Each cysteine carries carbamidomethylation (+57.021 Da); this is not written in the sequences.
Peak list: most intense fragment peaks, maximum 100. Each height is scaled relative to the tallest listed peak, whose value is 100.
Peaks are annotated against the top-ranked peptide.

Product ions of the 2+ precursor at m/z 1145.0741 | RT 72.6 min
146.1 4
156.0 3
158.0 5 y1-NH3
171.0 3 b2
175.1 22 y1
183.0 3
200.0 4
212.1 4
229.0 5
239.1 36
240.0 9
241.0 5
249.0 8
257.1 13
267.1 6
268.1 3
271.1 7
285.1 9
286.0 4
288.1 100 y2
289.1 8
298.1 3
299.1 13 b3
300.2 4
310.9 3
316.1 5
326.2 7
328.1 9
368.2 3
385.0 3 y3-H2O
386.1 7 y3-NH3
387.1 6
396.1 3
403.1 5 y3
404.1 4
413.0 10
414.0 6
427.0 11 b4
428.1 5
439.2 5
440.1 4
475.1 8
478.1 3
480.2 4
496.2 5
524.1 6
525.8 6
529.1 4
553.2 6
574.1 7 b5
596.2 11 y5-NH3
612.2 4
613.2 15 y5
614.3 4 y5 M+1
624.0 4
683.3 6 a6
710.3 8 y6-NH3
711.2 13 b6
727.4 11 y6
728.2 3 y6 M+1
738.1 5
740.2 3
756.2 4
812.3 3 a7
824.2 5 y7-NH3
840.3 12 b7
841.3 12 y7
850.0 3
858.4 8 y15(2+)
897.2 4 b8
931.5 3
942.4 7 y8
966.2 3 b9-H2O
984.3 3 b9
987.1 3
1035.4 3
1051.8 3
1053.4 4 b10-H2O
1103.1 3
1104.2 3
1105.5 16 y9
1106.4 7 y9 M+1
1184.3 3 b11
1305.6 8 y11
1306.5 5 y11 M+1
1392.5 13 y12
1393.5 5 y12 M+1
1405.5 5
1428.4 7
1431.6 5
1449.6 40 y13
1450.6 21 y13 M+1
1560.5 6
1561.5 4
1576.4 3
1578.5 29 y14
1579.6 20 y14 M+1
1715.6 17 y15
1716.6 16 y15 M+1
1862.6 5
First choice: VAQQFHEGSSIYTNNPLDLR (99%)
Modifications: none | Monoisotopic mass: 2288.1186 Da | Intensity explained: 61% | From protein: Flagellar hook protein FlgE (VC_2197, Q9KQ10)

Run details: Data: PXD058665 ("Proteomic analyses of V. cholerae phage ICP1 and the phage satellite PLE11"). The study covers Vibrio cholerae O1 biovar El Tor str. N16961 and Vibrio phage ICP1_2006_E. Conditions of this sample: strain: ICP1_2006_Dha_E deltaCRISPR deltacas2-3; material: purified ICP1 virions; genotype: PLE-negative host; treatment: infection with ICP1_2006_Dha_E deltaCRISPR deltacas2-3 at MOI 2.5. For digestion, trypsin was used. Instrument: Orbitrap Fusion Lumos; fragmentation: HCD. MS2 resolution: low (0.5 m/z tolerance).